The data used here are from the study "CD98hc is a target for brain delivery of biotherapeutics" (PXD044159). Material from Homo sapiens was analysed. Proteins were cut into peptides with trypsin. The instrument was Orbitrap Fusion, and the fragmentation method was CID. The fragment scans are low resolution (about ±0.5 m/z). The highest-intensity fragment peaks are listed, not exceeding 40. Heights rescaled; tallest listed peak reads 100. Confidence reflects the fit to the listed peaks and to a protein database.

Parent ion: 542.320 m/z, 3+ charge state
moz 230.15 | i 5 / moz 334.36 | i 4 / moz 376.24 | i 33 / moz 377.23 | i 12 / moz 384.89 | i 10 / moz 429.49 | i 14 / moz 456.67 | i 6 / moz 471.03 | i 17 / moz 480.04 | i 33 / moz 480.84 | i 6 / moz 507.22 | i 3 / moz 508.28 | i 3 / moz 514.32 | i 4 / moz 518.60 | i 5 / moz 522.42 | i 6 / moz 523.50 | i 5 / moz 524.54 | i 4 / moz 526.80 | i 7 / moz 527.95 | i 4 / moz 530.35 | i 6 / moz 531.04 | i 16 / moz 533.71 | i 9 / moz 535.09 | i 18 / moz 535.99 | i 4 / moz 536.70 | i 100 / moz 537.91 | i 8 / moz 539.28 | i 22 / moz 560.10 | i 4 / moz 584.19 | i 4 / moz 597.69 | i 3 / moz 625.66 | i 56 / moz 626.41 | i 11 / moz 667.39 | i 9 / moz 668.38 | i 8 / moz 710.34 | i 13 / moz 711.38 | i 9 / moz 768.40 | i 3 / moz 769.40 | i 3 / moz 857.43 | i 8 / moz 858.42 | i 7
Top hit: (tmt)-AIPAGAFTQYK(tmt) 99%
Modified residues: a TMT 6/10/11-plex tag on the N-terminus and a TMT 6/10/11-plex tag on K11 | Formula: C71[13C]8H123N15[15N]2O19 | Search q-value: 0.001 | Measured neutral mass: 1623.938 Da | Residues whose order the peaks leave open: A1-A4, G5-A6
Peak identities: 376.24 y1, 539.28 y2, 667.39 y3, 768.40 y4, 384.89 y4^2, 522.42 y7^2, 710.34 b6, 857.43 b7, 429.49 b7^2, 480.04 b8^2, 625.66 b10^2